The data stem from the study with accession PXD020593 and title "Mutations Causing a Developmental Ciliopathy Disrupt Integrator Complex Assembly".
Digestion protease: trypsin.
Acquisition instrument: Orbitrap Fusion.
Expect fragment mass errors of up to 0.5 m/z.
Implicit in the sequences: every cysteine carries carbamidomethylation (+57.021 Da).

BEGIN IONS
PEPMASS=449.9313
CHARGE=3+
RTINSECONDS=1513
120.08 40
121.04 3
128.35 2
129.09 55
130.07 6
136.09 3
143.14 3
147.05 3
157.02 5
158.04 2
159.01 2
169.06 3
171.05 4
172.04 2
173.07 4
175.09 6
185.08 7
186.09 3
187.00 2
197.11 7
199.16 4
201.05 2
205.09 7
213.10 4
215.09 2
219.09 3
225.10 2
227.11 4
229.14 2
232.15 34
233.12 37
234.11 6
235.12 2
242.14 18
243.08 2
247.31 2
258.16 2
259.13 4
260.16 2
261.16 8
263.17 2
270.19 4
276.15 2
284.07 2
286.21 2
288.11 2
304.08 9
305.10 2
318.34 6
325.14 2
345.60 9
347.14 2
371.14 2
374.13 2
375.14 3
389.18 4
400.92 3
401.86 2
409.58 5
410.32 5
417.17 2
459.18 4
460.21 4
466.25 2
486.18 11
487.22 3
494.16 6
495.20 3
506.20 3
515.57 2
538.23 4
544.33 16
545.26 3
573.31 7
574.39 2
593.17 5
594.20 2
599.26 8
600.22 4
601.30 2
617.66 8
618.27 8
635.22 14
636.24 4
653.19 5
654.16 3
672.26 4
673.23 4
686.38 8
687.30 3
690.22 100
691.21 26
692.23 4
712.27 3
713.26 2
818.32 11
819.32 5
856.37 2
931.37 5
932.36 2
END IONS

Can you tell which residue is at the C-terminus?
Residue: arginine (R).

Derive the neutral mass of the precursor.
The expression (m/z − 1.00728) × 3 evaluates to 1346.772 Da.

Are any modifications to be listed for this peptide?
No, none to report.

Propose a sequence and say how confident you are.
IFGVLKPVFDGR (99%)

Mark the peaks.
175.09 = y1 +R | 232.15 = y2 +G | 347.14 = y3 +D | 494.16 = y4 +F | 690.22 = y6 +PV | 345.60 = y6²⁺ | 818.32 = y7 +K | 544.33 = y10²⁺ +GVL | 617.66 = y11²⁺ +F | 261.16 = b2 +IF | 417.17 = b4 +GV | 233.12 = a2 | 120.08 = immonium F | 495.20 = y4 isotope | 691.21 = y6 isotope | 819.32 = y7 isotope